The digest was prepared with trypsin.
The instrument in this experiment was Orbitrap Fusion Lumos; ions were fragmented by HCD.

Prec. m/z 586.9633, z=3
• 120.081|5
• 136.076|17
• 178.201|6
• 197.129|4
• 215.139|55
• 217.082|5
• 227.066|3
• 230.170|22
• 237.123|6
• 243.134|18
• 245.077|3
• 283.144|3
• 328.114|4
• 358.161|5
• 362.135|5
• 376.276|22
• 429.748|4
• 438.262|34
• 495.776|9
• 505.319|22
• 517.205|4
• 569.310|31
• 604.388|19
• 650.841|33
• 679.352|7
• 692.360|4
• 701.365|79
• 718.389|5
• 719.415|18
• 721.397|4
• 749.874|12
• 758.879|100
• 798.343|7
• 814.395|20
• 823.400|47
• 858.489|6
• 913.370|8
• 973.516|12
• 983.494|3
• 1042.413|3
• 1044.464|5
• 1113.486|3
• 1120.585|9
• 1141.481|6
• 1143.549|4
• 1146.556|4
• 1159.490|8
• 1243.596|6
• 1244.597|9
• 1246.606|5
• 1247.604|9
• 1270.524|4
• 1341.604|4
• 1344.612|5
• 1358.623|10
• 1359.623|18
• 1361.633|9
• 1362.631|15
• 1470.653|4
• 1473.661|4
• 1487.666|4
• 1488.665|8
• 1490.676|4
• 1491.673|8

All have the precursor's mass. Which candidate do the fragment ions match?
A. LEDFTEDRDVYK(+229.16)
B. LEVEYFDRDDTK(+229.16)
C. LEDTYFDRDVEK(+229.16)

Candidate C: LEDTYFDRDVEK(+229.16). Totals of matched b and y ions: 6 for A, 4 for B and 13 for C.

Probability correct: 99%
Marked peaks: 120.081 = F immonium, 136.076 = Y immonium, 215.139 = a2, 217.082 = internal DT, 227.066 = internal ED-H2O, 230.170 = whole tag, 243.134 = b2, 245.077 = internal ED, 358.161 = b3, 376.276 = y1, 429.748 = y5-NH3++, 438.262 = y5++, 495.776 = y6++, 505.319 = y2, 569.310 = y7++, 604.388 = y3, 650.841 = y8++, 692.360 = y9-H2O++, 701.365 = y9++, 719.415 = y4, 749.874 = y10-H2O++, 758.879 = y10++, 814.395 = y11-H2O++, 823.400 = y11++, 858.489 = y5-NH3, 973.516 = y6-NH3, 1120.585 = y7-NH3